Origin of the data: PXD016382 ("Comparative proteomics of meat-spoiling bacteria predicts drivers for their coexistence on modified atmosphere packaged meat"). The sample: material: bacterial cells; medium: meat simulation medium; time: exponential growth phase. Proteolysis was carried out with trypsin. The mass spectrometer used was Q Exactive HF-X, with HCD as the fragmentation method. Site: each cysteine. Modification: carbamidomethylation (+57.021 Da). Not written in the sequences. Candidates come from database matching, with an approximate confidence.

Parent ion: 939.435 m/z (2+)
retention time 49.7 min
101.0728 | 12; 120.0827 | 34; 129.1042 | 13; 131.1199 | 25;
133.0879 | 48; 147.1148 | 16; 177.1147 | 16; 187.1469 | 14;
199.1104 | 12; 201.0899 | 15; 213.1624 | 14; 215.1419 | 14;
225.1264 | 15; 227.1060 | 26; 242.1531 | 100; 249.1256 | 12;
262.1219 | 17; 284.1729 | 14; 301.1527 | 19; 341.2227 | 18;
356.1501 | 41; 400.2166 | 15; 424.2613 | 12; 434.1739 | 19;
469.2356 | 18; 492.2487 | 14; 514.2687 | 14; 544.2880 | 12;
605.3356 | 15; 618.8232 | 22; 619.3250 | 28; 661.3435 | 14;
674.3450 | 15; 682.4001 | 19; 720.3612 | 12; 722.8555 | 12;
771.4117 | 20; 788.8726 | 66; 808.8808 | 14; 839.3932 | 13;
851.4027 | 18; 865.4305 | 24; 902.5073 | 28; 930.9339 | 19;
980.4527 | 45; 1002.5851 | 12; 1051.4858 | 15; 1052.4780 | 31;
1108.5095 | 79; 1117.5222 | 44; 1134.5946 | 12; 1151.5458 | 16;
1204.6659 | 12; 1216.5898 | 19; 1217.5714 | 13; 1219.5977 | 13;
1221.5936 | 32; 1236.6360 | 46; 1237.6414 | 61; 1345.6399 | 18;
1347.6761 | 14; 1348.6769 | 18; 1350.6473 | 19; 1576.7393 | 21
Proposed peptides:
- EATPEELGAEMDLSTER (confidence 0.99)
Elemental formula: C76H124N20O33S
Explained intensity: 37%
Bond coverage: 11 of 16
From protein: RNA polymerase sigma factor SigA (rpoD, A0AAW9K4B5)
Protein positions: 236-252
Peak identities: 492.2487 y4 | 605.3356 y5 | 720.3612 y6 | 851.4027 y7 | 980.4527 y8 | 1051.4858 y9 | 1108.5095 y10 | 1221.5936 y11 | 1350.6473 y12 | 1576.7393 y14 | 788.8726 y14++ | 839.3932 y15++ | 201.0899 b2 | 930.9339 precursor-NH3++ | 242.1531 LGA internal | 356.1501 PEE internal | 469.2356 PEEL internal